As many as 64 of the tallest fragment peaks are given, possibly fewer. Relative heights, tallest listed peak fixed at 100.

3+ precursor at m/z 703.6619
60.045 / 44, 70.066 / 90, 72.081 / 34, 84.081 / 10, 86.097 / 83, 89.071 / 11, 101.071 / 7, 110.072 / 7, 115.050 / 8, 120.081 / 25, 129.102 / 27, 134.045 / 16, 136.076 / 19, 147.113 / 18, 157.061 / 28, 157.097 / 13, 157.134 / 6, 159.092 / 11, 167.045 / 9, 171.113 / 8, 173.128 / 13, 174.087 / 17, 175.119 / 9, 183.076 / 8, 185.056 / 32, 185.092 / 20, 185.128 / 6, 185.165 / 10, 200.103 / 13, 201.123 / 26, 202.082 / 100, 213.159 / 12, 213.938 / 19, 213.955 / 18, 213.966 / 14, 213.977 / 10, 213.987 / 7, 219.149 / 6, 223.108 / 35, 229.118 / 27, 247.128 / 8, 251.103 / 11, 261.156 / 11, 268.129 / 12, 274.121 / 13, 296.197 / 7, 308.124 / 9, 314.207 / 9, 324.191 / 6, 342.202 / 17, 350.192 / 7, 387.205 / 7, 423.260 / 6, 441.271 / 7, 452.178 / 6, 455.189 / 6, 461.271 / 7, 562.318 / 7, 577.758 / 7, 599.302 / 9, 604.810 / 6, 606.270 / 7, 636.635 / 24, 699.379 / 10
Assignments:
y1 +K	147.113
y2 +N	261.156
y4 +SI	461.271
y5 +T	562.318
y6 +H	699.379
y6^2	350.192
y16^3	636.635
b2 +SN	202.082
y1-18	129.102
b2-17	185.056
a1	60.045
a2	174.087
int PS-28	157.097
int SI-28	173.128
int PS	185.092
int SI	201.123
int IC[Carbamidomethyl]	274.121
Imm-P	70.066
Imm-V	72.081
Imm-K-17	84.081
Imm-L/I	86.097
Imm-H	110.072
Imm-Y	136.076
Imm-W	159.092
Sequences that fit:
#1 SNPSTSIC[Carbamidomethyl]DYWVHTSINK 0.90
PTMs: carbamidomethylation on C8; Calculated mass: 2107.9633 Da; Mass error: +0.3 ppm; Share of listed intensity explained: 59%

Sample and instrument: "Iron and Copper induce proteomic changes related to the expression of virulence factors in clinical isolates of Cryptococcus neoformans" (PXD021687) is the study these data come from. Taxon: Cryptococcus neoformans VNI. Experimental condition: strain: clinical isolate 2807 (VNI); material: cytoplasmic protein extract of yeast cells; medium: minimal medium. Digested with trypsin. The instrument was Q Exactive HF.